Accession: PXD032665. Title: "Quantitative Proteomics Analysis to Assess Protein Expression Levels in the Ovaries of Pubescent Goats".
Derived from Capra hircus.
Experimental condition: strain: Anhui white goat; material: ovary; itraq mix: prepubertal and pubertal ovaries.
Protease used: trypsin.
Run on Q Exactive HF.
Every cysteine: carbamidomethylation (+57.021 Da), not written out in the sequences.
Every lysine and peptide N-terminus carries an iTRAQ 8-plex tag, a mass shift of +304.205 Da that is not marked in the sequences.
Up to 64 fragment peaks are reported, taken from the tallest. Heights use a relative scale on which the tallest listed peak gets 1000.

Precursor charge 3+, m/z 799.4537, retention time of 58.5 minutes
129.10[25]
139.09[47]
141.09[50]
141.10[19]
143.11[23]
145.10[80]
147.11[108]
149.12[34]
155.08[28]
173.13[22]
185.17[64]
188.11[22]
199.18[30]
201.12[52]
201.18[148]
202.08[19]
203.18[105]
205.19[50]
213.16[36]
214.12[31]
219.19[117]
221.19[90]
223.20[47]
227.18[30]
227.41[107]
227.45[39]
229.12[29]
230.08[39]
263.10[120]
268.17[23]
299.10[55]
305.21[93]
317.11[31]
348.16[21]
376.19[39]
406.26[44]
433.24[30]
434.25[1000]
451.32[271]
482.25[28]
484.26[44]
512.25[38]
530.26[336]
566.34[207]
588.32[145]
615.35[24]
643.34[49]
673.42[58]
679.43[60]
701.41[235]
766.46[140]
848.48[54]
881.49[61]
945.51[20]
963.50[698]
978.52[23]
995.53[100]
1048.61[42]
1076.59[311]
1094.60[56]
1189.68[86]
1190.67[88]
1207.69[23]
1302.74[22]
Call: EPGLFDLIIVNDSLDK 0.99
Modified residues: only the fixed ones | Chemical formula: C95[13C]14H178N24[15N]2O33 | Precursor mass error: -2.8 ppm | Explained intensity: 78% | Bond coverage: 14 of 15 | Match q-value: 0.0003 | Precursor neutral mass: 2395.339 Da | Order taken from the database: P2-G3
Matched peaks:
m/z 451.32: y1
m/z 566.34: y2
m/z 679.43: y3
m/z 766.46: y4
m/z 881.49: y5
m/z 995.53: y6
m/z 1094.60: y7
m/z 1207.69: y8
m/z 434.25: b1
m/z 588.32: b3
m/z 701.41: b4
m/z 848.48: b5
m/z 963.50: b6
m/z 1076.59: b7
m/z 1189.68: b8
m/z 1302.74: b9
m/z 978.52: y6-NH3
m/z 1190.67: y8-NH3
m/z 945.51: b6-H2O
m/z 406.26: a1
m/z 673.42: a4
m/z 155.08: internal-PG
m/z 173.13: internal-SL-CO
m/z 185.17: internal-IV-CO
m/z 199.18: internal-LI-CO
m/z 201.12: internal-SL
m/z 202.08: internal-ND-CO
m/z 213.16: internal-IV
m/z 214.12: internal-VN
m/z 227.18: internal-LI
m/z 229.12: internal-DL
m/z 230.08: internal-ND
m/z 263.10: internal-FD
m/z 268.17: internal-PGL
m/z 299.10: internal-NDS-H2O
m/z 317.11: internal-NDS
m/z 376.19: internal-LFD
m/z 530.26: internal-PGLFD
m/z 643.34: internal-PGLFDL
m/z 305.21: cleaved tag